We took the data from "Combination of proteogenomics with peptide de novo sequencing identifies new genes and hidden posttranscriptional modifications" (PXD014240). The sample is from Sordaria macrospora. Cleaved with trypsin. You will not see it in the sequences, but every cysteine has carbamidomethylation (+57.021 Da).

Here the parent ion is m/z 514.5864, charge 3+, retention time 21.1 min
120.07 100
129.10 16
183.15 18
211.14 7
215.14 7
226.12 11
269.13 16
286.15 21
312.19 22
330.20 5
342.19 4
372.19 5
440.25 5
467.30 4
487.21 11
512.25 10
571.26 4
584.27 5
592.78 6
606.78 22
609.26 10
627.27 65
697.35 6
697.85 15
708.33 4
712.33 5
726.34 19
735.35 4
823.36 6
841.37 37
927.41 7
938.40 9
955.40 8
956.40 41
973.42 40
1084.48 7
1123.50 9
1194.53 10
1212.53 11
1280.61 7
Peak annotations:
  120.07 y1+
  183.15 int PL-CO
  211.14 int PL
  215.14 y2-H2O+
  226.12 int GAP
  269.13 b2-NH3+
  286.15 b2+
  312.19 y3-H2O+
  330.20 y3+
  342.19 y7-H2O++
  372.19 int DKGA
  440.25 y5-H2O+
  512.25 b4+
  571.26 b10++
  606.78 b11++
  609.26 b5-H2O+
  627.27 b5+
  697.85 y13-H2O++
  708.33 b6-H2O+
  726.34 b6+
  823.36 b7-H2O+
  841.37 b7+
  956.40 b8+
  1123.50 b10-H2O+
  1194.53 b11-H2O+
Candidate: ERPEDVDDKGAPLT
Estimated confidence: high
Competing matches: nothing close
Modifications: none
Calculated monoisotopic mass: 1540.7369 Da
Error: +0.3 ppm
Intensity explained: 76%
Backbone bonds with an ion: 9 of 13
Protein: hydroxymethylglutaryl-CoA lyase (SMACR_04155, A0A8S8ZMD5)
Observed mass: 1540.737 Da